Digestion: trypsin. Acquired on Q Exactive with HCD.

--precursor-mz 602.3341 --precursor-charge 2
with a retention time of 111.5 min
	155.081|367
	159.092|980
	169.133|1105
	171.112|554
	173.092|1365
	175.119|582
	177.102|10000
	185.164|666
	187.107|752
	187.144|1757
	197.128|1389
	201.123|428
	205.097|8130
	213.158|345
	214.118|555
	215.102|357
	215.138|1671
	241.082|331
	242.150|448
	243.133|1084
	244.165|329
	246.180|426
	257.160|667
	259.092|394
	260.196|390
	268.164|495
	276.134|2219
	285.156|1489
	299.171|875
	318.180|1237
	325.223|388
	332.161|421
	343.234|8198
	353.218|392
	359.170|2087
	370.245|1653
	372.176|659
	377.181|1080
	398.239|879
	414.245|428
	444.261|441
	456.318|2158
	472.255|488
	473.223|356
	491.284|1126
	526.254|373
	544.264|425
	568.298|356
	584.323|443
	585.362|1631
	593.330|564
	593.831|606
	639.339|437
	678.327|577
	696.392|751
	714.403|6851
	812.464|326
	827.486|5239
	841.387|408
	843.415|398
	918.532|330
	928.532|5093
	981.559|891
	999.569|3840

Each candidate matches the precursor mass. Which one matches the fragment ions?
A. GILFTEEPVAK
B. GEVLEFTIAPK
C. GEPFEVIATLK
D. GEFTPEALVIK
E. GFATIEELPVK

Best fit: E

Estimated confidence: 99%
Labelled peaks:
- 177.102: a2
- 343.234: y3
- 205.097: b2
- 714.403: y6
- 827.486: y7
- 928.532: y8
- 999.569: y9
- 276.134: b3
- 456.318: y4
- 359.170: b4-H2O
- 187.144: TI-CO internal
- 215.138: TI internal
- 585.362: y5
- 197.128: PV internal
- 173.092: AT internal
- 491.284: y9-H2O^2
- 169.133: PV-CO internal
- 243.133: IE internal
- 377.181: b4
- 981.559: y9-H2O
- 696.392: y6-H2O
- 372.176: IEE internal
- 593.831: precursor-H2O^2 isotope
- 593.330: precursor-H2O^2
- 472.255: b5-H2O
- 414.245: y7^2
- 246.180: y2
- 843.415: b8-H2O
- 259.092: EE internal
- 325.223: y3-H2O
- 155.081: AT-H2O internal
- 473.223: TIEE internal
- 241.082: EE-H2O internal